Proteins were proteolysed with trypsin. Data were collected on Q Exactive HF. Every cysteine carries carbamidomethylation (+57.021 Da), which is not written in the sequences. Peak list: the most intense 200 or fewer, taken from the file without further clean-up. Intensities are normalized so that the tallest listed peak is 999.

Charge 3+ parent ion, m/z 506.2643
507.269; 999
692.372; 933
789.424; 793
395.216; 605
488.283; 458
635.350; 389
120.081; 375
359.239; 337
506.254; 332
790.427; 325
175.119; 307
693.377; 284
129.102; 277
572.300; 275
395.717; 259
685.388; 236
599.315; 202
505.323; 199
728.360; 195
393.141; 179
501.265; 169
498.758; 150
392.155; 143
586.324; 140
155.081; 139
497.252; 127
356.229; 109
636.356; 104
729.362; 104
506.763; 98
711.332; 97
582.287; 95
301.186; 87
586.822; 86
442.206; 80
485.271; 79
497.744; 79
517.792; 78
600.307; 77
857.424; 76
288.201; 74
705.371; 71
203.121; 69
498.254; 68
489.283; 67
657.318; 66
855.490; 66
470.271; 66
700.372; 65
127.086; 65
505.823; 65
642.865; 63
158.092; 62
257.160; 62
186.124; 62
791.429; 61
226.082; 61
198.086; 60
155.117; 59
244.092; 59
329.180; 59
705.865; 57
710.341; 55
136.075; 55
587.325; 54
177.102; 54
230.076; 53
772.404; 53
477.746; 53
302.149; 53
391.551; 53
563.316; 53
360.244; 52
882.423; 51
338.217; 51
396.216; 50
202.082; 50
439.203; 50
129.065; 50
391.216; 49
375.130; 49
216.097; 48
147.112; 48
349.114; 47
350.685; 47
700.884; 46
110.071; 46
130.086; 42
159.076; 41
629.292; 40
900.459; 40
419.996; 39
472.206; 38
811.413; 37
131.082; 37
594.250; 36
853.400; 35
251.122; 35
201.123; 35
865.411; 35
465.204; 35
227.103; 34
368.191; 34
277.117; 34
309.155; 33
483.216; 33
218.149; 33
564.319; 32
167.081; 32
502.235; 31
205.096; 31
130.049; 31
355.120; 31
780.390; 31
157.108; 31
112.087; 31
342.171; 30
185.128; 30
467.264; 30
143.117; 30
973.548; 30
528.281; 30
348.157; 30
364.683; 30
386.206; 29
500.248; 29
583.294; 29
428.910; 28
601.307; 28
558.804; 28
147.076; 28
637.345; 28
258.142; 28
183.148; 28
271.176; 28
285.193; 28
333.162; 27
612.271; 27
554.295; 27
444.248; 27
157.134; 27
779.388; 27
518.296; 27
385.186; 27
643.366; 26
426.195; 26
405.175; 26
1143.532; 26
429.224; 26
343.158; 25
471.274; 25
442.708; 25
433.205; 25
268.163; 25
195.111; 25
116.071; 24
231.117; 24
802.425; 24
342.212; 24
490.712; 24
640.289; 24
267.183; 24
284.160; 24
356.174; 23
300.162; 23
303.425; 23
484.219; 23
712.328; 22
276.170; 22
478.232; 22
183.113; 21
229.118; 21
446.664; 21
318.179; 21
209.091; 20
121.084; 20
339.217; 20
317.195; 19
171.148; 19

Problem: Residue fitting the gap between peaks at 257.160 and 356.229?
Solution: Taking the difference yields 99.069, in agreement with valine (V), residue mass 99.068.

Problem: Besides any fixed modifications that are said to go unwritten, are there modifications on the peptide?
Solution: No modifications to list.

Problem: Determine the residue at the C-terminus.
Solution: Arginine (R)

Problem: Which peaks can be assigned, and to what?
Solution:
Imm-R-NH3: 112.09
b3-H2O^2: 120.08
int. PG-CO: 127.09
b2: 129.07
int. PG: 155.08
y1-H2O: 157.11
int. AI-CO: 157.13
y1-NH3: 158.09
y1: 175.12
int. GF-CO: 177.10
int. AI: 185.13
int. GK: 186.12
int. VE-CO: 201.12
int. GF: 205.10
int. EP-H2O: 209.09
int. EN-CO: 216.10
int. EN-H2O: 226.08
int. EP: 227.10
int. VE: 229.12
int. EN: 244.09
b3: 257.16
y2-NH3: 271.18
int. FE: 277.12
int. GKV: 285.19
y2: 288.20
b6^2: 300.16
int. PGF: 302.15
y5^2: 318.18
b4-H2O: 338.22
b4-H2O M+1: 339.22
y3-NH3: 342.21
int. VEN: 343.16
int. FEA: 348.16
b4: 356.23
y3: 359.24
y3 M+1: 360.24
b7^2: 364.68
y7-H2O^2: 386.21
y7^2: 395.22
y7^2 M+1: 395.72
y7^2 M+2: 396.22
int. GFEA: 405.18
b9-NH3^2: 433.21
b5-H2O: 467.26
y4-H2O: 470.27
y4-H2O M+1: 471.27
int. VENE: 472.21
b5: 485.27
y4: 488.28
y4 M+1: 489.28
b6-NH3: 582.29
b6-NH3 M+1: 583.29
b6: 599.32
y5: 635.35
y5 M+1: 636.36
y6: 692.37
y6 M+1: 693.38
b7-H2O: 710.34
b7-NH3: 711.33
b7: 728.36
b7 M+1: 729.36
y7-NH3: 772.40
y7: 789.42
y7 M+1: 790.43
y7 M+2: 791.43
b9-NH3: 865.41
b9: 882.42
y8-H2O: 900.46
y10-H2O: 1143.53

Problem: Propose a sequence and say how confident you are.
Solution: AGKVENEPGFEAIR (99%)

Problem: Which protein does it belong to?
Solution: ABM domain-containing protein (BATR1942_02675, A0ABM5LUL3), residues 90 to 103.

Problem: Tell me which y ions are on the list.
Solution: y1, y2, y3, y4, y5, y6 and y7.